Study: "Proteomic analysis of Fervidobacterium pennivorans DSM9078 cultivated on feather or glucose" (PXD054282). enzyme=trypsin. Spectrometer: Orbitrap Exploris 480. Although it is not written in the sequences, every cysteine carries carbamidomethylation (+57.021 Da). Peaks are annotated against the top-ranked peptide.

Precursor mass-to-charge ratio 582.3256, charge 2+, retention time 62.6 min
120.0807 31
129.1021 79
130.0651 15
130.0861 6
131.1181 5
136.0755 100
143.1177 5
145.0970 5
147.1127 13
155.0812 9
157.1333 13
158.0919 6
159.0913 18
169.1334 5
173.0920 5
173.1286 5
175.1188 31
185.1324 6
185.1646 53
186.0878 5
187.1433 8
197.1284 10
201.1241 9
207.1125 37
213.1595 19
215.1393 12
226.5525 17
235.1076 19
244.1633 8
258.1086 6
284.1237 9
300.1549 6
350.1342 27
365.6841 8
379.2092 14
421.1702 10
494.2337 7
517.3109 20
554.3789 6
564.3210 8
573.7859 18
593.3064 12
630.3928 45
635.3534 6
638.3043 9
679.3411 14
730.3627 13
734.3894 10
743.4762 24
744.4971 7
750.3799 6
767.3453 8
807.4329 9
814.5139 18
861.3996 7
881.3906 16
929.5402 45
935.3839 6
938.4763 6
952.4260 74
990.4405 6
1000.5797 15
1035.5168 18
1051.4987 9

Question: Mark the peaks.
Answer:
ion	m/z
y1 +R	175.1188
y4 +TQL	517.3109
y5 +I	630.3928
y6 +I	743.4762
y7 +A	814.5139
y8 +D	929.5402
y9 +A	1000.5797
b2 +YA	235.1076
b3 +D	350.1342
b4 +A	421.1702
y1-17	158.0919
a2	207.1125
int. ADA	258.1086
int. DAI	300.1549
Imm-Y	136.0755

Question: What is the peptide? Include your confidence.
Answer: YADAIITQLR, 0.99

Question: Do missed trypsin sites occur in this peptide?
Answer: None were missed.

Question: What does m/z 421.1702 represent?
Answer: m/z 421.1702 is assigned as b4, that is, the first 4 residues (YADA), charge 1+.